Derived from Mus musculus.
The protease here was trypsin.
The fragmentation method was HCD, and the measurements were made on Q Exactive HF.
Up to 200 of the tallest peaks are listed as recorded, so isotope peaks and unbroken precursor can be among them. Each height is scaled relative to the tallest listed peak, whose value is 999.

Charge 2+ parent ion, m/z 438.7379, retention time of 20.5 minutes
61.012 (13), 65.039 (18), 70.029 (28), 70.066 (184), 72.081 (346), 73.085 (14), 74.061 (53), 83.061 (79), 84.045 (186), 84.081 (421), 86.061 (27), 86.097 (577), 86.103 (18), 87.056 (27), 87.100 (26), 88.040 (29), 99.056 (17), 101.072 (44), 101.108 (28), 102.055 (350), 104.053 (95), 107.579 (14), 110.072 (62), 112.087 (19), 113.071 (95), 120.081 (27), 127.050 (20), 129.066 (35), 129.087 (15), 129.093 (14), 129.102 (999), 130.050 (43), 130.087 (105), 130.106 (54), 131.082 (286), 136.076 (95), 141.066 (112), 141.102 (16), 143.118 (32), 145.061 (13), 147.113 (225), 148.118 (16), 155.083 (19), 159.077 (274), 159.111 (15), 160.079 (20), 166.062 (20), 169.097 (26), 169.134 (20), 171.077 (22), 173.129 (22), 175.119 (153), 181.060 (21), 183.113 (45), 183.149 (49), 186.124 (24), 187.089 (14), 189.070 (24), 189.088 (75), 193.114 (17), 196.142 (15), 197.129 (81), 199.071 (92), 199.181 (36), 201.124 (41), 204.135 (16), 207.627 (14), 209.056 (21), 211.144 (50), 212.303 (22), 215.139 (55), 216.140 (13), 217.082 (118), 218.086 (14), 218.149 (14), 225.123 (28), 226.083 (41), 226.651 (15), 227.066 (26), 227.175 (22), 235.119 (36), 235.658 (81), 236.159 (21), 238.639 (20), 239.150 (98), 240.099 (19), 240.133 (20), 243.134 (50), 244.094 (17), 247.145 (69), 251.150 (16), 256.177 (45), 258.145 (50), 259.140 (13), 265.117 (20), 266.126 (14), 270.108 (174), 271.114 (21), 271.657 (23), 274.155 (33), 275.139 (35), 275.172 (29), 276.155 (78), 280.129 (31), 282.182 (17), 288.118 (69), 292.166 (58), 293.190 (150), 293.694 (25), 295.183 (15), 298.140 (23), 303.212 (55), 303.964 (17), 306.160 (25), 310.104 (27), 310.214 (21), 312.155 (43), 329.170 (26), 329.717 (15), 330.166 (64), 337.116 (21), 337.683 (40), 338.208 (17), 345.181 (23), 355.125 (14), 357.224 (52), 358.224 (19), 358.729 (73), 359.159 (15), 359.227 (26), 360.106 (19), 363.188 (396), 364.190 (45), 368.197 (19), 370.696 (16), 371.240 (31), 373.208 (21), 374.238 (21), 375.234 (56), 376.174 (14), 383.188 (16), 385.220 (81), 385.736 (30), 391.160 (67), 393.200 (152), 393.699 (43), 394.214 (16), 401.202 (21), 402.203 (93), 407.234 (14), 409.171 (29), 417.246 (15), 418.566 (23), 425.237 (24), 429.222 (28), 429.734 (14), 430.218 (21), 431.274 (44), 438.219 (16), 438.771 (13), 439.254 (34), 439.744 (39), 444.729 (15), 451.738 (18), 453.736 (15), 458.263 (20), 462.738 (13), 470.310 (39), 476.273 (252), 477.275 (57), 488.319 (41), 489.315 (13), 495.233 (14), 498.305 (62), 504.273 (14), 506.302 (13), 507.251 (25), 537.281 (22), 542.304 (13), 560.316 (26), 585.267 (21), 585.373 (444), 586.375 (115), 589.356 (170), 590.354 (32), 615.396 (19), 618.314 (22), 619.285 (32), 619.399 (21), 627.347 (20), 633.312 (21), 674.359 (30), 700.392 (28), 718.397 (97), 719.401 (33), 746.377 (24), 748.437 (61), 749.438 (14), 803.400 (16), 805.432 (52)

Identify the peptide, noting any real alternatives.
ASEIISEK
Match confidence: confident, 99%
Could also be: n/a

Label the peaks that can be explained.
y1-H2O = 129.102 | immonium L/I = 86.097 | immonium K-NH3 = 84.081 | y3 = 363.188 | immonium E = 102.055 | a2 = 131.082 | b2 = 159.077 | y4 = 476.273 | y1 = 147.113 | immonium E-H2O = 84.045 | b3-H2O = 270.108 | y5 = 589.356 | b2-H2O = 141.066 | y1-NH3 = 130.087 | y6 = 718.397 | y2 = 276.155 | b3 = 288.118 | int. SEI = 330.166 | y4 13C = 477.275 | y1-H2O 13C = 130.106 | y7 = 805.432 | y2-H2O = 258.145 | y3 13C = 364.190 | int. SEI-H2O = 312.155 | y6 13C = 719.401 | y5 13C = 590.354 | immonium K = 101.108 | y6-H2O = 700.392 | immonium L/I 13C = 87.100 | y3-H2O = 345.181 | b4 = 401.202 | b3-H2O 13C = 271.114 | a4 = 373.208 | b2 13C = 160.079 | y4-H2O = 458.263 | y4++ = 238.639 | y7-H2O++ = 394.214 | y1 13C = 148.118 | y5++ = 295.183 | precursor-H2O++ = 429.734
Looks chimeric with: KYPLVTR, charge 2, m/z 438.77; its peaks: y1 = 175.119 | b2 = 292.166 | y3 = 375.234 | y4 = 488.319 | y5 = 585.373 | y6 = 748.437